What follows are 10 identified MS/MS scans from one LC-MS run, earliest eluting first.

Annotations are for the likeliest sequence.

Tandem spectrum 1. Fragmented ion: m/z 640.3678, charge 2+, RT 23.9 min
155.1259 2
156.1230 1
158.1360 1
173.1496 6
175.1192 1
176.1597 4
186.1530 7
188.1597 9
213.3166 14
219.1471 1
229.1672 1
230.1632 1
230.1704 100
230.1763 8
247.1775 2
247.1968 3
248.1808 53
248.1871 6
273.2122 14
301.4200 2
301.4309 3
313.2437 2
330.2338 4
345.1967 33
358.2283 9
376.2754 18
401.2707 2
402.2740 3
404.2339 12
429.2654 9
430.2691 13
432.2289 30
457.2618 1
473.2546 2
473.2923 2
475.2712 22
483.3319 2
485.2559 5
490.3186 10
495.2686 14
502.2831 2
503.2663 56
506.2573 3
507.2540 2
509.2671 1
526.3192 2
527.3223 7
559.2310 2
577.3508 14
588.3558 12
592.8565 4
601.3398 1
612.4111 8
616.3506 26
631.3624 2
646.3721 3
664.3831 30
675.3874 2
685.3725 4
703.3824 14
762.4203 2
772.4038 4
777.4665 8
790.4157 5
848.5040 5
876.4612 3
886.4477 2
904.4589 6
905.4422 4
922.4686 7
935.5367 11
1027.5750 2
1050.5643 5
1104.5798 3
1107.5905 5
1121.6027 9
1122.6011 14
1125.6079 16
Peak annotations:
| m/z | ion |
|---|---|
| 230.1704 | whole tag |
| 345.1967 | b(1) |
| 376.2754 | y(1) |
| 404.2339 | a(2) |
| 432.2289 | b(2) |
| 473.2923 | y(2)-NH3 |
| 475.2712 | a(3) |
| 485.2559 | b(3)-H2O |
| 490.3186 | y(2) |
| 503.2663 | b(3) |
| 577.3508 | y(3) |
| 588.3558 | a(4) |
| 616.3506 | b(4) |
| 631.3624 | prec-H2O²⁺ |
| 646.3721 | y(4)-H2O |
| 664.3831 | y(4) |
| 675.3874 | a(5) |
| 685.3725 | b(5)-H2O |
| 703.3824 | b(5) |
| 762.4203 | a(6) |
| 772.4038 | b(6)-H2O |
| 777.4665 | y(5) |
| 790.4157 | b(6) |
| 848.5040 | y(6) |
| 876.4612 | a(7) |
| 886.4477 | b(7)-H2O |
| 904.4589 | b(7) |
| 935.5367 | y(7) |
Interpretation: (+229.16)-DSAISSNK(+229.16) - confident
Calculated monoisotopic mass: 1278.7185 Da; Precursor mass error: +2.0 ppm; Bond coverage: 7 of 7; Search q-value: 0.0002; Neutral mass: 1278.721 Da

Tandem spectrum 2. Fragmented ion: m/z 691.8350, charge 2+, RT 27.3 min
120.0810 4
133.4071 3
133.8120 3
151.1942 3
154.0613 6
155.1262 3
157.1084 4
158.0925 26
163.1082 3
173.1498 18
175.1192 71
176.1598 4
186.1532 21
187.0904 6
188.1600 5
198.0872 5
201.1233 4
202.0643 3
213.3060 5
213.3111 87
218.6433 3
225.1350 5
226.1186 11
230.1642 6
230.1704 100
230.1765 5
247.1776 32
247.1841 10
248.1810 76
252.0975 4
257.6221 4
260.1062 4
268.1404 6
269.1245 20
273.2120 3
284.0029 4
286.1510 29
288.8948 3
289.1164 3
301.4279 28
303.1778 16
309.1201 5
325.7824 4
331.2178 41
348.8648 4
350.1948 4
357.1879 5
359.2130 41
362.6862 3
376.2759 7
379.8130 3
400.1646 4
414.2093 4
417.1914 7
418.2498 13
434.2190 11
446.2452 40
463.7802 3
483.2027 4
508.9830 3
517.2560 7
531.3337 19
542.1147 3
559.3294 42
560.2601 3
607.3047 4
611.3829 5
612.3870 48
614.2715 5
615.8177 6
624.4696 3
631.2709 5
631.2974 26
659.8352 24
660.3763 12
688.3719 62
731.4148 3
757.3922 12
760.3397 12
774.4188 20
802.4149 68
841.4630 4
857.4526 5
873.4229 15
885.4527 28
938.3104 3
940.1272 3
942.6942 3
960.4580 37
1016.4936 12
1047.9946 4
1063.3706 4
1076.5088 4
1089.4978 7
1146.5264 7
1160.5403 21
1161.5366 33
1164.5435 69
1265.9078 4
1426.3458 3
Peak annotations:
| m/z | ion |
|---|---|
| 157.1084 | y(1)-H2O |
| 158.0925 | y(1)-NH3 |
| 175.1192 | y(1) |
| 230.1704 | whole tag |
| 286.1510 | y(2)-NH3 |
| 303.1778 | y(2) |
| 331.2178 | a(1) |
| 359.2130 | b(1) |
| 417.1914 | y(3)-NH3 |
| 418.2498 | a(2) |
| 434.2190 | y(3) |
| 446.2452 | b(2) |
| 517.2560 | y(4)-CH4SO |
| 531.3337 | a(3) |
| 559.3294 | b(3) |
| 631.2974 | y(5)-CH4SO |
| 659.8352 | prec-CH4SO²⁺ |
| 660.3763 | a(4) |
| 688.3719 | b(4) |
| 760.3397 | y(6)-CH4SO |
| 774.4188 | a(5) |
| 802.4149 | b(5) |
| 873.4229 | y(7)-CH4SO |
| 885.4527 | b(6)-CH4SO |
| 960.4580 | y(8)-CH4SO |
| 1016.4936 | b(7)-CH4SO |
Interpretation: (+229.16)-ESLENM(+15.99)MQR - confident
Calculated monoisotopic mass: 1381.6533 Da; Precursor mass error: +1.6 ppm; Bond coverage: 8 of 8; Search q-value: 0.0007; Neutral mass: 1381.655 Da

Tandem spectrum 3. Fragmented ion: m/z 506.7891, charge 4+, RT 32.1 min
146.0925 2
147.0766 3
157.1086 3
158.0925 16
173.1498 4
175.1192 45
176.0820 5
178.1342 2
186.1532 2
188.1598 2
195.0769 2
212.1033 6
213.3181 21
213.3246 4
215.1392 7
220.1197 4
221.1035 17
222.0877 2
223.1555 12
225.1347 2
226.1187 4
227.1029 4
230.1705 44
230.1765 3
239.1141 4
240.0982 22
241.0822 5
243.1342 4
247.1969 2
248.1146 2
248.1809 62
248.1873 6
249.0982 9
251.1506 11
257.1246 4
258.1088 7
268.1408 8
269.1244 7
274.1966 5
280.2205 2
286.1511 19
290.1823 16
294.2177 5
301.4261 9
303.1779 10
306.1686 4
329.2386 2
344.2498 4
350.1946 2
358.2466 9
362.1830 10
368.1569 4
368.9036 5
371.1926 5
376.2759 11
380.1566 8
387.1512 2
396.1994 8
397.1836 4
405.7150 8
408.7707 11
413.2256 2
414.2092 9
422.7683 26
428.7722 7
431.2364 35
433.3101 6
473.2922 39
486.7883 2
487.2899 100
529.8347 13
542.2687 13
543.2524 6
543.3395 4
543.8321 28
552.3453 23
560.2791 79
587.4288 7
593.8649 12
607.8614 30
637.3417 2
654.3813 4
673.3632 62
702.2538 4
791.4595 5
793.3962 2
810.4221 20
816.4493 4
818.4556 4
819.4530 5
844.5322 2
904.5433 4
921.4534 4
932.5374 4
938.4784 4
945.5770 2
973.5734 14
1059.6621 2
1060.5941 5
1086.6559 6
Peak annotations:
| m/z | ion |
|---|---|
| 157.1086 | y(1)-H2O |
| 158.0925 | y(1)-NH3 |
| 175.1192 | y(1) |
| 215.1392 | int. EL-CO |
| 223.1555 | int. HL-CO |
| 230.1705 | whole tag |
| 240.0982 | int. QE-H2O |
| 243.1342 | int. EL |
| 251.1506 | int. HL |
| 257.1246 | int. QQ |
| 258.1088 | int. QE |
| 286.1511 | y(2)-NH3 |
| 294.2177 | b(1)²⁺ |
| 303.1779 | y(2) |
| 358.2466 | b(2)²⁺ |
| 371.1926 | int. ELQ |
| 387.1512 | int. QEE |
| 405.7150 | y(6)²⁺ |
| 413.2256 | y(3)-H2O |
| 414.2092 | y(3)-NH3 |
| 422.7683 | b(3)²⁺ |
| 431.2364 | y(3) |
| 487.2899 | b(4)²⁺ |
| 542.2687 | y(4)-H2O |
| 543.2524 | y(4)-NH3 |
| 543.8321 | b(5)²⁺ |
| 560.2791 | y(4) |
| 587.4288 | b(1) |
| 607.8614 | b(6)²⁺ |
| 673.3632 | y(5) |
| 793.3962 | y(6)-NH3 |
| 810.4221 | y(6) |
| 844.5322 | b(3) |
| 921.4534 | y(7)-NH3 |
| 938.4784 | y(7) |
| 945.5770 | a(4) |
| 973.5734 | b(4) |
| 1086.6559 | b(5) |
Interpretation: (+229.16)-K(+229.16)QEELQHLEQQR - confident
Calculated monoisotopic mass: 2023.1216 Da; Precursor mass error: +2.8 ppm; Bond coverage: 11 of 11; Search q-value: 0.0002; Neutral mass: 2023.127 Da

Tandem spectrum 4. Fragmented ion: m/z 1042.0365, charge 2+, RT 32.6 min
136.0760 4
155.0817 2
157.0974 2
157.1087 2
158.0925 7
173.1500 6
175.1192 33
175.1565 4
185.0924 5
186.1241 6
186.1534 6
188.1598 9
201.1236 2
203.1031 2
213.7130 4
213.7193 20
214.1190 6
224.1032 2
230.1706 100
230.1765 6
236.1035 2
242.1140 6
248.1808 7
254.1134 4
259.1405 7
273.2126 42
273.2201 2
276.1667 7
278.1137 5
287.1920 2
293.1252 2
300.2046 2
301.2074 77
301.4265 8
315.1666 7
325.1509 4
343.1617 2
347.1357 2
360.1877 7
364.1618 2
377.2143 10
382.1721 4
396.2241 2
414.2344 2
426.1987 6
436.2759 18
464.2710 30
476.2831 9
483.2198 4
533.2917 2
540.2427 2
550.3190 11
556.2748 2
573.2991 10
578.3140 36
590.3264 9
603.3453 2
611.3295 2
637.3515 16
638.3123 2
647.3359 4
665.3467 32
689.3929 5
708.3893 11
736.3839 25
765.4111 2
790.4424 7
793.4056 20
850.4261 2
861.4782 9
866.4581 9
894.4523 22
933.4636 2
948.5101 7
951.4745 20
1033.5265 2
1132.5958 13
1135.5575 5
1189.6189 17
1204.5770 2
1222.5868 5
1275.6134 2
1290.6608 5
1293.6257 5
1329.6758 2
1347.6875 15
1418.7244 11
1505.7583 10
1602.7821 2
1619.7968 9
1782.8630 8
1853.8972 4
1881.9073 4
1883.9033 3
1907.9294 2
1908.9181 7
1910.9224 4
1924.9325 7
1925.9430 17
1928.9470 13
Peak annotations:
| m/z | ion |
|---|---|
| 136.0760 | immonium Y |
| 155.0817 | int. GP |
| 157.0974 | int. PS-CO |
| 157.1087 | y(1)-H2O |
| 158.0925 | y(1)-NH3 |
| 175.1192 | y(1) |
| 185.0924 | int. PS |
| 186.1241 | int. VN-CO |
| 201.1236 | int. TV |
| 203.1031 | int. TT |
| 214.1190 | int. VN |
| 224.1032 | int. GPS-H2O |
| 230.1706 | whole tag |
| 242.1140 | int. GPS |
| 259.1405 | y(2)-NH3 |
| 273.2126 | a(1) |
| 276.1667 | y(2) |
| 278.1137 | int. YN |
| 301.2074 | b(1) |
| 315.1666 | int. TVN |
| 343.1617 | int. TGPS |
| 360.1877 | y(3)-NH3 |
| 377.2143 | y(3) |
| 414.2344 | int. TVNV |
| 436.2759 | a(2) |
| 464.2710 | b(2) |
| 476.2831 | y(4) |
| 550.3190 | a(3) |
| 573.2991 | y(5)-NH3 |
| 578.3140 | b(3) |
| 590.3264 | y(5) |
| 637.3515 | a(4) |
| 647.3359 | b(4)-H2O |
| 665.3467 | b(4) |
| 689.3929 | y(6) |
| 708.3893 | a(5) |
| 736.3839 | b(5) |
| 765.4111 | a(6) |
| 790.4424 | y(7) |
| 793.4056 | b(6) |
| 861.4782 | y(8) |
| 866.4581 | a(7) |
| 894.4523 | b(7) |
| 933.4636 | b(8)-H2O |
| 948.5101 | y(9) |
| 951.4745 | b(8) |
| 1033.5265 | prec-NH3²⁺ |
| 1132.5958 | y(11) |
| 1135.5575 | b(10) |
| 1189.6189 | y(12) |
| 1204.5770 | b(11)-H2O |
| 1222.5868 | b(11) |
| 1275.6134 | b(12)-H2O |
| 1290.6608 | y(13) |
| 1293.6257 | b(12) |
| 1329.6758 | y(14)-H2O |
| 1347.6875 | y(14) |
| 1418.7244 | y(15) |
| 1505.7583 | y(16) |
| 1602.7821 | y(17)-NH3 |
| 1619.7968 | y(17) |
| 1782.8630 | y(18) |
Interpretation: (+229.16)-AYNSAGTGPSSATVNVTTR - confident
Calculated monoisotopic mass: 2082.0545 Da; Precursor mass error: +1.9 ppm; Bond coverage: 17 of 18; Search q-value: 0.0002; Neutral mass: 2082.058 Da

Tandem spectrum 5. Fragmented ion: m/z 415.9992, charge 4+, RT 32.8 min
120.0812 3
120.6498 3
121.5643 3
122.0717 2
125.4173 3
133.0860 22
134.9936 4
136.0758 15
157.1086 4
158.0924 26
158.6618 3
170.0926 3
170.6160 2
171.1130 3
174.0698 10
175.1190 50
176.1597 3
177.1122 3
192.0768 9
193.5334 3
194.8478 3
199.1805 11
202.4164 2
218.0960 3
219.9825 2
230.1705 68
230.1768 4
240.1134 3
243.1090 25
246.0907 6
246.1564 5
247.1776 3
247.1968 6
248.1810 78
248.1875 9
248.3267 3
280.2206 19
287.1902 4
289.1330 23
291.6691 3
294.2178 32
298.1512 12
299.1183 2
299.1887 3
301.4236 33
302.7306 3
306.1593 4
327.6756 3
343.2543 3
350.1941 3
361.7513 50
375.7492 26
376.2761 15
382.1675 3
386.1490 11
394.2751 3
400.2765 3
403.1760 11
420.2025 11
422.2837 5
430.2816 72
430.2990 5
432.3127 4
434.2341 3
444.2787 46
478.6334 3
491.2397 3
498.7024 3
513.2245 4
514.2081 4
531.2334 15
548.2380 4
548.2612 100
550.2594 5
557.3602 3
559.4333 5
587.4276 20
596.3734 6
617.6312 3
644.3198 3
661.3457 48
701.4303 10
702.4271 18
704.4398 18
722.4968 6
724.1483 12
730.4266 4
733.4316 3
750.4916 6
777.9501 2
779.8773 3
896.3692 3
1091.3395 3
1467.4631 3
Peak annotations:
| m/z | ion |
|---|---|
| 136.0758 | immonium Y |
| 157.1086 | y(1)-H2O |
| 158.0924 | y(1)-NH3 |
| 175.1190 | y(1) |
| 230.1705 | whole tag |
| 243.1090 | int. GAN |
| 289.1330 | y(2)-NH3 |
| 294.2178 | b(1)²⁺ |
| 306.1593 | y(2) |
| 375.7492 | b(2)²⁺ |
| 403.1760 | y(3)-NH3 |
| 420.2025 | y(3) |
| 444.2787 | b(3)²⁺ |
| 491.2397 | y(4) |
| 531.2334 | y(5)-NH3 |
| 548.2612 | y(5) |
| 557.3602 | b(5)²⁺ |
| 559.4333 | a(1) |
| 587.4276 | b(1) |
| 644.3198 | y(6)-NH3 |
| 661.3457 | y(6) |
| 722.4968 | a(2) |
| 750.4916 | b(2) |
Interpretation: (+229.16)-K(+229.16)YHIIGANMR - confident
Calculated monoisotopic mass: 1659.9649 Da; Precursor mass error: +1.7 ppm; Bond coverage: 9 of 9; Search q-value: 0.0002; Neutral mass: 1659.968 Da

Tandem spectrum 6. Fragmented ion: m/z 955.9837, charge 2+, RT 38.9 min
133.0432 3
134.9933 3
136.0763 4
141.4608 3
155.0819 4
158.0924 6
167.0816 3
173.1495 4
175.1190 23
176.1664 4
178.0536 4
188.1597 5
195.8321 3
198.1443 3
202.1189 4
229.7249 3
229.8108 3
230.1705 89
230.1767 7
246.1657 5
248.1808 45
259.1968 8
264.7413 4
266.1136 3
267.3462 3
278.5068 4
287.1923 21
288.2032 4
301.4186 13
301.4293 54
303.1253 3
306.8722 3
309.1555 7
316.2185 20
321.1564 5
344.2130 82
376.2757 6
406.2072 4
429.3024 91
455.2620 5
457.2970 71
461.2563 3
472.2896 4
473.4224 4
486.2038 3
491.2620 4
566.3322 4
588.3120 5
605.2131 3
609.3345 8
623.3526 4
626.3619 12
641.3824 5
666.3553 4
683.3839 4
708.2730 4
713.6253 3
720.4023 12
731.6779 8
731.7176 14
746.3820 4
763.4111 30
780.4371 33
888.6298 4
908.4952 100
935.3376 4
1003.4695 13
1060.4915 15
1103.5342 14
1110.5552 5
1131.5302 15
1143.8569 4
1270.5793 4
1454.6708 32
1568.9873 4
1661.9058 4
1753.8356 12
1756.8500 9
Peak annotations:
| m/z | ion |
|---|---|
| 133.0432 | immonium C(cam) |
| 155.0819 | int. PG |
| 158.0924 | y(1)-NH3 |
| 175.1190 | y(1) |
| 230.1705 | whole tag |
| 259.1968 | a(1) |
| 287.1923 | b(1) |
| 288.2032 | y(2) |
| 309.1555 | int. PGPG |
| 316.2185 | a(2) |
| 344.2130 | b(2) |
| 406.2072 | int. PGPGP |
| 429.3024 | a(3) |
| 455.2620 | y(4)-NH3 |
| 457.2970 | b(3) |
| 472.2896 | y(4) |
| 609.3345 | y(6)-NH3 |
| 626.3619 | y(6) |
| 641.3824 | b(5) |
| 666.3553 | y(7)-NH3 |
| 683.3839 | y(7) |
| 763.4111 | y(8)-NH3 |
| 780.4371 | y(8) |
| 908.4952 | y(10) |
| 1003.4695 | b(8) |
| 1060.4915 | b(9) |
| 1103.5342 | a(10) |
| 1110.5552 | y(12) |
| 1131.5302 | b(10) |
| 1270.5793 | y(13) |
| 1454.6708 | y(15) |
Interpretation: (+229.16)-GGLPSC(+57.02)SDGAPGPGPSLR - confident
Calculated monoisotopic mass: 1909.9519 Da; Precursor mass error: +0.5 ppm; Bond coverage: 13 of 17; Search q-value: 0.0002; Neutral mass: 1909.953 Da

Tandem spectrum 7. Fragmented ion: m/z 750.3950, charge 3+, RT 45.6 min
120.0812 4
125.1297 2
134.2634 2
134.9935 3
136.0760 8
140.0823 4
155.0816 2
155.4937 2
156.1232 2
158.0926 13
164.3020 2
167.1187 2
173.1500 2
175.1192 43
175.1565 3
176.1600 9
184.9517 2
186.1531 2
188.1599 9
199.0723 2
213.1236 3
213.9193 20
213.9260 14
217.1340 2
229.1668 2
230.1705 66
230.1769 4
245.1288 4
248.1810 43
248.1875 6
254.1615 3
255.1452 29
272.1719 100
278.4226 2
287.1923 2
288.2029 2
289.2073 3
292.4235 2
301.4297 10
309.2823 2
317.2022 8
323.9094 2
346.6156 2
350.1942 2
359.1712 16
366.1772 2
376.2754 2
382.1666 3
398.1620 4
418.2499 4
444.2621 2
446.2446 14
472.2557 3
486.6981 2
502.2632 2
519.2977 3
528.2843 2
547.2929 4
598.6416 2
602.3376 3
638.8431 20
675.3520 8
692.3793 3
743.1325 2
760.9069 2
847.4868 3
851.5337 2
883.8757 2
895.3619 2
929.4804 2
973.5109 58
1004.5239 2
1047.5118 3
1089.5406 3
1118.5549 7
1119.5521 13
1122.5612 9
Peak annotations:
| m/z | ion |
|---|---|
| 120.0812 | immonium F |
| 158.0926 | y(1)-NH3 |
| 175.1192 | y(1) |
| 217.1340 | int. PF-CO |
| 230.1705 | whole tag |
| 245.1288 | int. PF |
| 254.1615 | y(2)-H2O |
| 255.1452 | y(2)-NH3 |
| 272.1719 | y(2) |
| 289.2073 | a(1) |
| 317.2022 | b(1) |
| 359.1712 | int. PFN |
| 418.2499 | a(2) |
| 446.2446 | b(2) |
| 472.2557 | int. PFNL |
| 502.2632 | y(4) |
| 519.2977 | a(3) |
| 547.2929 | b(3) |
| 602.3376 | int. K(+229.16)ED |
| 638.8431 | b(7)²⁺ |
| 675.3520 | b(4) |
| 760.9069 | b(9)²⁺ |
| 973.5109 | y(8) |
Interpretation: (+229.16)-SETQK(+229.16)EDPFNLTEPR - probable
Calculated monoisotopic mass: 2248.1741 Da; Precursor mass error: -4.9 ppm; Bond coverage: 9 of 14; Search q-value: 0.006; Neutral mass: 2248.163 Da

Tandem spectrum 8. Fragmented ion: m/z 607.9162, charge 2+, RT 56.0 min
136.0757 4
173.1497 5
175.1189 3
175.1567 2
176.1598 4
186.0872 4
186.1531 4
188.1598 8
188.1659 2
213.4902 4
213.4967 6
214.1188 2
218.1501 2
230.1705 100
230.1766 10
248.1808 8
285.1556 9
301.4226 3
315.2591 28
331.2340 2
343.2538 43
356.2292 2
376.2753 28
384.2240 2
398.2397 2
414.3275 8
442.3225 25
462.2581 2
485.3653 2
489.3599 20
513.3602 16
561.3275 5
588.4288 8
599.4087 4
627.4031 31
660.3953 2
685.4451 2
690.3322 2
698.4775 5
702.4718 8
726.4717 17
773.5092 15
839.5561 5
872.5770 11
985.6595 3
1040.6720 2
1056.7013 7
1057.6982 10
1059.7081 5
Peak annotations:
| m/z | ion |
|---|---|
| 186.0872 | int. AN |
| 214.1188 | int. NV |
| 230.1705 | whole tag |
| 285.1556 | int. VAN |
| 315.2591 | a(1) |
| 343.2538 | b(1) |
| 376.2753 | y(1) |
| 384.2240 | int. VANV |
| 398.2397 | int. ANVL |
| 414.3275 | a(2) |
| 442.3225 | b(2) |
| 485.3653 | a(3) |
| 489.3599 | y(2) |
| 513.3602 | b(3) |
| 588.4288 | y(3) |
| 599.4087 | prec-NH3²⁺ |
| 627.4031 | b(4) |
| 685.4451 | y(4)-NH3 |
| 698.4775 | a(5) |
| 702.4718 | y(4) |
| 726.4717 | b(5) |
| 773.5092 | y(5) |
| 839.5561 | b(6) |
| 872.5770 | y(6) |
Interpretation: (+229.16)-LVANVLK(+229.16) - confident
Calculated monoisotopic mass: 1213.8164 Da; Precursor mass error: +1.2 ppm; Bond coverage: 6 of 6; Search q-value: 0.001; Neutral mass: 1213.818 Da

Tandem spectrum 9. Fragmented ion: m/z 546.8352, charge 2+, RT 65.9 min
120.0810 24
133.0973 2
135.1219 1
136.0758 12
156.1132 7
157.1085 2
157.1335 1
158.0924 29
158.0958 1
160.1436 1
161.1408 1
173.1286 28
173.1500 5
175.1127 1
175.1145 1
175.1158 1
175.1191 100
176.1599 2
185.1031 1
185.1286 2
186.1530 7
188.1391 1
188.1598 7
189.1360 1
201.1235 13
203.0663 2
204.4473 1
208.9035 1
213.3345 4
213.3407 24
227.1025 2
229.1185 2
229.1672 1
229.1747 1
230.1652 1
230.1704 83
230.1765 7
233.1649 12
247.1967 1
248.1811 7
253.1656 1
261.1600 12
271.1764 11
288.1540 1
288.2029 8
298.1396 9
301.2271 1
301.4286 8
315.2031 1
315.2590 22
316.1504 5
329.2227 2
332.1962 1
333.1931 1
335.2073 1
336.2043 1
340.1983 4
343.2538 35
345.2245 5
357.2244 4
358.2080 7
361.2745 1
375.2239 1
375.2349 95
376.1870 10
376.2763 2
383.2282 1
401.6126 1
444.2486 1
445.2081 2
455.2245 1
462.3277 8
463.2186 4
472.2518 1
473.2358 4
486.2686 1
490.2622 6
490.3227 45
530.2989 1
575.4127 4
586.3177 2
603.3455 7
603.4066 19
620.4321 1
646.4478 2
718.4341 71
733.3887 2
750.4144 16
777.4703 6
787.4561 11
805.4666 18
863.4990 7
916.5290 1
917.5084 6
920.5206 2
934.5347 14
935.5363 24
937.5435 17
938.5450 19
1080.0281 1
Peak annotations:
| m/z | ion |
|---|---|
| 120.0810 | immonium F |
| 157.1085 | y(1)-H2O |
| 158.0924 | y(1)-NH3 |
| 173.1286 | int. SL-CO |
| 175.1191 | y(1) |
| 201.1235 | int. SL |
| 203.0663 | int. DS |
| 229.1185 | int. LD |
| 230.1704 | whole tag |
| 233.1649 | int. FL-CO |
| 261.1600 | int. FL |
| 271.1764 | y(2)-NH3 |
| 288.2029 | y(2) |
| 298.1396 | int. LDS-H2O |
| 315.2590 | a(1) |
| 316.1504 | int. LDS |
| 343.2538 | b(1) |
| 357.2244 | y(3)-H2O |
| 358.2080 | y(3)-NH3 |
| 375.2349 | y(3) |
| 376.1870 | int. FLD |
| 462.3277 | a(2) |
| 463.2186 | int. FLDS |
| 472.2518 | y(4)-H2O |
| 473.2358 | y(4)-NH3 |
| 490.2622 | y(4) |
| 490.3227 | b(2) |
| 575.4127 | a(3) |
| 586.3177 | y(5)-NH3 |
| 603.3455 | y(5) |
| 603.4066 | b(3) |
| 718.4341 | b(4) |
| 733.3887 | y(6)-NH3 |
| 750.4144 | y(6) |
| 777.4703 | a(5) |
| 787.4561 | b(5)-H2O |
| 805.4666 | b(5) |
Interpretation: (+229.16)-LFLDSLR - confident
Calculated monoisotopic mass: 1091.6542 Da; Precursor mass error: +1.5 ppm; Bond coverage: 6 of 6; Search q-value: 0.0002; Neutral mass: 1091.656 Da

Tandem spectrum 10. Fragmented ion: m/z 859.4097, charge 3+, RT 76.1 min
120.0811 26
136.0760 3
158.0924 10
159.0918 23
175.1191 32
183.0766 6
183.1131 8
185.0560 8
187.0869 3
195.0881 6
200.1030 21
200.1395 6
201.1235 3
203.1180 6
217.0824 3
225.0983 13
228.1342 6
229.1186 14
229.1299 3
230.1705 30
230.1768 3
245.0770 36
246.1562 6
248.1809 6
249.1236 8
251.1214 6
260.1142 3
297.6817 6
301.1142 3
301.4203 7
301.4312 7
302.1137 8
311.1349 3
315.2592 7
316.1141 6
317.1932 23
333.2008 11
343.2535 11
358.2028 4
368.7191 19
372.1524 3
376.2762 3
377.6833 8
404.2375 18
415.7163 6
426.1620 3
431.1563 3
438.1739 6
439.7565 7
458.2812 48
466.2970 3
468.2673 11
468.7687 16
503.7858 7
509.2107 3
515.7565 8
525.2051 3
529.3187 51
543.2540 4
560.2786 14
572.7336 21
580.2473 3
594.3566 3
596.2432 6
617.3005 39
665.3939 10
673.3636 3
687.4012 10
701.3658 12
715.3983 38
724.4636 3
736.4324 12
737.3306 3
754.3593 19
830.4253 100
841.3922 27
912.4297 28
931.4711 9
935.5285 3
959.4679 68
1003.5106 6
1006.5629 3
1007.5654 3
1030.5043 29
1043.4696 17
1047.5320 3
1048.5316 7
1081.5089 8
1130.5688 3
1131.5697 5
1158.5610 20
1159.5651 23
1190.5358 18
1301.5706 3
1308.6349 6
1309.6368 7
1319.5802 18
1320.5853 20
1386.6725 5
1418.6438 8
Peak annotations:
| m/z | ion |
|---|---|
| 120.0811 | immonium F |
| 158.0924 | y(1)-NH3 |
| 159.0918 | immonium W |
| 175.1191 | y(1) |
| 195.0881 | int. HG |
| 200.1030 | int. AQ |
| 200.1395 | int. QV-CO |
| 201.1235 | int. VE-CO |
| 217.0824 | int. DE-CO |
| 225.0983 | int. SH |
| 228.1342 | int. QV |
| 229.1186 | int. VE |
| 229.1299 | y(2)-NH3 |
| 230.1705 | whole tag |
| 245.0770 | int. DE |
| 246.1562 | y(2) |
| 301.1142 | int. GNE |
| 302.1137 | int. WD |
| 315.2592 | a(1) |
| 316.1141 | int. DEA |
| 317.1932 | y(3) |
| 343.2535 | b(1) |
| 372.1524 | int. GNEA |
| 377.6833 | y(7)²⁺ |
| 431.1563 | int. WDE |
| 438.1739 | int. HGNE |
| 458.2812 | b(2) |
| 529.3187 | b(3) |
| 543.2540 | y(5)-NH3 |
| 560.2786 | y(5) |
| 617.3005 | y(6) |
| 687.4012 | a(4) |
| 715.3983 | b(4) |
| 737.3306 | y(7)-NH3 |
| 754.3593 | y(7) |
| 830.4253 | b(5) |
| 841.3922 | y(8) |
| 912.4297 | y(9) |
| 931.4711 | a(6) |
| 959.4679 | b(6) |
| 1030.5043 | b(7) |
| 1043.4696 | y(10) |
| 1130.5688 | a(8) |
| 1158.5610 | b(8) |
| 1159.5651 | b(8) M+1 |
| 1190.5358 | y(11) |
| 1301.5706 | y(12)-H2O |
| 1319.5802 | y(12) |
| 1320.5853 | y(12) M+1 |
| 1386.6725 | b(10) |
| 1418.6438 | y(13) |
Interpretation: (+229.16)-LDAWDEAQVEFMASHGNEAAR - confident
Calculated monoisotopic mass: 2575.1964 Da; Precursor mass error: +4.2 ppm; Bond coverage: 19 of 20; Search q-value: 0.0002; Neutral mass: 2575.207 Da

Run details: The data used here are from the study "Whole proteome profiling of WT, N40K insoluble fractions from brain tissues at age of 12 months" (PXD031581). organism=Mus musculus. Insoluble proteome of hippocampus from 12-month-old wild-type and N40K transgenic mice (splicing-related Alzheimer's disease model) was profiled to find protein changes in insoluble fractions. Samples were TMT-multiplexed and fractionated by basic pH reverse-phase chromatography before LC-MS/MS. The sample: run type: fraction series; material: hippocampus; time: 12 months of age; extract: RIPA-insoluble fraction (8 M urea, 2% SDS); tmt mix: wild type and N40K transgenic; fraction: 36. The protease used was trypsin. Instrument used: Q Exactive HF. Fragmentation used: HCD.